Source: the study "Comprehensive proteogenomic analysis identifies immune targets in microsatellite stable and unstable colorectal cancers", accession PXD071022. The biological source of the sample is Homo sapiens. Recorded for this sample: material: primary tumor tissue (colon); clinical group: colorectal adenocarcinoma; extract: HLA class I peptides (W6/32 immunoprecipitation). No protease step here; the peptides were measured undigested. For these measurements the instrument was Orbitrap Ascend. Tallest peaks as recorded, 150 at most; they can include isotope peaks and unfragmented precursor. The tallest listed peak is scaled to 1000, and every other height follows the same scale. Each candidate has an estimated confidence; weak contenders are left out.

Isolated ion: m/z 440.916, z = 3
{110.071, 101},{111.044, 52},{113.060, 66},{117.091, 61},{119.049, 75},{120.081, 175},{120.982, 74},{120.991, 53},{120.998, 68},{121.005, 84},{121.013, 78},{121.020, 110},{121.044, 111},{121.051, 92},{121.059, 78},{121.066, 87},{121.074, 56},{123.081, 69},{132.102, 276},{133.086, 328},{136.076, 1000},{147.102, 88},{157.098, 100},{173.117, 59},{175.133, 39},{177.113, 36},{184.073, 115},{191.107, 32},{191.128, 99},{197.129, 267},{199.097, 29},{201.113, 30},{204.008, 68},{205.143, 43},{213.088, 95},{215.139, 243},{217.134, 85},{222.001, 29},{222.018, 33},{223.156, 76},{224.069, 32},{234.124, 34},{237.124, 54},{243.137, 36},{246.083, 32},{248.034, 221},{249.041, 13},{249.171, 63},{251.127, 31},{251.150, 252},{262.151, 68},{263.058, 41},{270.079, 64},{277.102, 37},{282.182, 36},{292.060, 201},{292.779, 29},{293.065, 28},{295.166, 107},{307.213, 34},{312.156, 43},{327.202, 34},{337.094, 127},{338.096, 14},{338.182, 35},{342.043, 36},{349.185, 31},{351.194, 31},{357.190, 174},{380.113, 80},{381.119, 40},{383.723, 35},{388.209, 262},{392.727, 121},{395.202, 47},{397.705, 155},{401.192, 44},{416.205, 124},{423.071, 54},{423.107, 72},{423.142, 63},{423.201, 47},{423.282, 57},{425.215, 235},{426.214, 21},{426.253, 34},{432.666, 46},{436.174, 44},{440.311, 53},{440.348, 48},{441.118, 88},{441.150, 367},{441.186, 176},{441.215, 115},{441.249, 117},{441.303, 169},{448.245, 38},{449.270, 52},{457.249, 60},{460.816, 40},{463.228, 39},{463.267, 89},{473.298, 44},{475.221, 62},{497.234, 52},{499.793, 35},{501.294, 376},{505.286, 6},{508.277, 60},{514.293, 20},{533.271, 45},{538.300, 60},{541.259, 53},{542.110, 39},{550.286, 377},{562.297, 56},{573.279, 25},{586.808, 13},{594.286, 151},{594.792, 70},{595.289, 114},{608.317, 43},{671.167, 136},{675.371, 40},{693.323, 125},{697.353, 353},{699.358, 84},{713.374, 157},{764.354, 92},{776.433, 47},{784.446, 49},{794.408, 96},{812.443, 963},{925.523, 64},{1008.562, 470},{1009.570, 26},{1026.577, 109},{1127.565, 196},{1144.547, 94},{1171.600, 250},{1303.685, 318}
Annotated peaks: [(132.10, "y1 +L"), (295.17, "y2 +Y"), (251.15, "b2 +LH"), (388.21, "b3 +H"), (501.29, "b4 +I"), (713.37, "b6 +PD"), (357.19, "b6²⁺"), (812.44, "b7 +V"), (925.52, "b8 +I"), (463.27, "b8²⁺"), (1026.58, "b9 +T"), (1008.56, "b9-H2O"), (223.16, "a2"), (473.30, "a4"), (784.45, "a7"), (312.16, "PDV internal"), (463.23, "HIPD internal"), (110.07, "imm H"), (136.08, "imm Y"), (1009.57, "b9-H2O iso1")]
Peptide: LHHIPDVITYL
Certainty: near certain
Chemical formula: C63H97N15O16 | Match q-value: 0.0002 | Protein match: Squalene synthase (FDFT1, P37268) | Species: Homo sapiens | Residues the ladder does not order: L1-H2, P5-D6